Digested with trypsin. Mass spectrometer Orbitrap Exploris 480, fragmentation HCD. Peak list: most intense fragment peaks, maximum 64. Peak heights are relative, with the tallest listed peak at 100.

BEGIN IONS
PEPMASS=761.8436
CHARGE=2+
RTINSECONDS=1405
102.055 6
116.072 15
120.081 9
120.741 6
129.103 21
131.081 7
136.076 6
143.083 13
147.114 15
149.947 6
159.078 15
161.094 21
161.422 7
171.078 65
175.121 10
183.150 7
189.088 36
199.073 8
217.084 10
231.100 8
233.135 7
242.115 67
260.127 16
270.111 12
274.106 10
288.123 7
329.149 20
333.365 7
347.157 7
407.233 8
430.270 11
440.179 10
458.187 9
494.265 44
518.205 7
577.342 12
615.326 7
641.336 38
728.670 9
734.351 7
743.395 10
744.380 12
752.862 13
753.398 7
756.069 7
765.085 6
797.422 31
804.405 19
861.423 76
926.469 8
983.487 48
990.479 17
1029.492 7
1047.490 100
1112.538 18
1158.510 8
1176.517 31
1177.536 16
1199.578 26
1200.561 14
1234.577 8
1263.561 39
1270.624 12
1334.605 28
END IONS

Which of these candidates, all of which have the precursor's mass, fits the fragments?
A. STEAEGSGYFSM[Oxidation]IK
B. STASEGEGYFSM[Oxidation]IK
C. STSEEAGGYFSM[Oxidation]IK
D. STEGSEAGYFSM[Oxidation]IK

STASEGEGYFSM[Oxidation]IK, option B. Matched b and y ions: 9 for A, 14 for B, 8 for C and 8 for D.

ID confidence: very high
Ion assignments: y9 (1047.490), y7 (861.423), b3-H2O (242.115), b2-H2O (171.078), y9-CH4SO (983.487), y4 (494.265), y11 (1263.561), y5 (641.336), b2 (189.088), y10 (1176.517), y7-CH4SO (797.422), y12 (1334.605), a2 (161.094), y1-H2O (129.103), b4-H2O (329.149), y6 (804.405), y10-CH4SO (1112.538), y8 (990.479), b3 (260.127), y1 (147.114), internal AS (159.078), internal ASE-H2O (270.111), y5-CH4SO (577.342), y4-CH4SO (430.270), internal SE (217.084), internal SEG (274.106), imm F (120.081), b5-H2O (458.187), y3 (407.233), y10-H2O (1158.510), internal SE-H2O (199.073), y8-CH4SO (926.469), b4 (347.157), y9-H2O (1029.492), internal AS-CO (131.081), internal ASE (288.123), imm Y (136.076), imm E (102.055)